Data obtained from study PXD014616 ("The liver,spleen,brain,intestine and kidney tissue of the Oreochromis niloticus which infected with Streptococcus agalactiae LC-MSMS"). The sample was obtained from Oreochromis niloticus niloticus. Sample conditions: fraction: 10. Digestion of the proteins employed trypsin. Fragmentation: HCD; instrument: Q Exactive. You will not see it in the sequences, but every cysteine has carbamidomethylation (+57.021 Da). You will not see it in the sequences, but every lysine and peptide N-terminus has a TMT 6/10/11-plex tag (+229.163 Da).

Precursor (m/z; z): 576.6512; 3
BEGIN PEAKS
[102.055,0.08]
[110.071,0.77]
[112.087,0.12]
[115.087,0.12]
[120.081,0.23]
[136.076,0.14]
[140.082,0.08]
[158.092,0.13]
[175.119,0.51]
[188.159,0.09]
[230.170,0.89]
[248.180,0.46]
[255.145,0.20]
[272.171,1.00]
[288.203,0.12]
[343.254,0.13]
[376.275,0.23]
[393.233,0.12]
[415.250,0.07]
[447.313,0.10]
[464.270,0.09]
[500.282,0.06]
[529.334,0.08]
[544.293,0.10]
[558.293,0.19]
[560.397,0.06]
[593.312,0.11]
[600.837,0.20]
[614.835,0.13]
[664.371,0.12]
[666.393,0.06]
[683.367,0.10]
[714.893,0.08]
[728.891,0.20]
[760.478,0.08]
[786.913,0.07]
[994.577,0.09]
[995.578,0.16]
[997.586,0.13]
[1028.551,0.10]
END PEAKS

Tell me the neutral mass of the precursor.
The value is 1726.932 Da, the product of (m/z − 1.00728) and 3.

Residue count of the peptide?
A total of 13 residues.

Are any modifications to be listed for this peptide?
No, nothing to report.

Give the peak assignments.
ion	m/z
immonium E	102.055
immonium R-NH3	112.087
immonium F	120.081
y1-NH3	158.092
y1	175.119
whole tag	230.170
y2-NH3	255.145
y2	272.171
b2	415.250
y4	500.282
b3	544.293
b8++	558.293
b9++	614.835
b10++	664.371
b4-NH3	683.367
b11++	728.891
y9	1028.551

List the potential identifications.
ANERPGFNIVEPR, 99%

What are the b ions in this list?
b2, b3, b8, b9, b10 and b11.

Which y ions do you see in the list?
y1, y2, y4 and y9.

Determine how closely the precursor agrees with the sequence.
The mass error is 0.0 ppm, as the calculated m/z is 576.6512.